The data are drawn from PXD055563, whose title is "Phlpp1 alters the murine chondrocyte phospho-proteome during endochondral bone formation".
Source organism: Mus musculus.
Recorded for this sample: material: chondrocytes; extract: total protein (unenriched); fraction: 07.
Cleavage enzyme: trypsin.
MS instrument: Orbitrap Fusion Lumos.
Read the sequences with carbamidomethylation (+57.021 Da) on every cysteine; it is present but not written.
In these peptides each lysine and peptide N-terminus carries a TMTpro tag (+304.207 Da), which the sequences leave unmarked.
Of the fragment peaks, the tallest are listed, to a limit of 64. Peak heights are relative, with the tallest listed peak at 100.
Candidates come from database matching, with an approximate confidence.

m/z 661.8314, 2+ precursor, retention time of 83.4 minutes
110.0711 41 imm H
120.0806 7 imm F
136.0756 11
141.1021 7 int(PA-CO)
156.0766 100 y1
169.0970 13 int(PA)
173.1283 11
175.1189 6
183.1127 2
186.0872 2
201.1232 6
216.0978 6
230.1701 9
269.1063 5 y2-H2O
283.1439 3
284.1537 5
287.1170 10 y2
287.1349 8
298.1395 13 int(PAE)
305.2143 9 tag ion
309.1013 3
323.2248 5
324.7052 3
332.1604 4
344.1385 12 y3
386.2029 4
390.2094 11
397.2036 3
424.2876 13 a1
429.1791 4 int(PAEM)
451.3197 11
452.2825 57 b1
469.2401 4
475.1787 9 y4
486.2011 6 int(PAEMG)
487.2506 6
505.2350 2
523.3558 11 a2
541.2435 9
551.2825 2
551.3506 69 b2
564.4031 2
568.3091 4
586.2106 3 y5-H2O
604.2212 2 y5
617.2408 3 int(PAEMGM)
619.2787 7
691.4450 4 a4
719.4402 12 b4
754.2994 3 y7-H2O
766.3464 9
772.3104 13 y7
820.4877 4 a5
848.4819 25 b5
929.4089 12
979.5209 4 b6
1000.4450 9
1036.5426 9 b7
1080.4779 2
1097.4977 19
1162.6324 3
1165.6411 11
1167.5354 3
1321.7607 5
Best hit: FVPAEMGMH (confidence 0.99)
Mods: only the fixed ones | Calculated monoisotopic mass: 1321.6484 Da | Matched intensity: 68% | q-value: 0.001 | From protein: Filamin-A (Flna, Q8BTM8) | Protein positions: 2202-2210 | Taxon: Mus musculus | Measured neutral mass: 1321.648 Da | Cleavage: one end was not made by the enzyme | Order taken from the database: P3-A4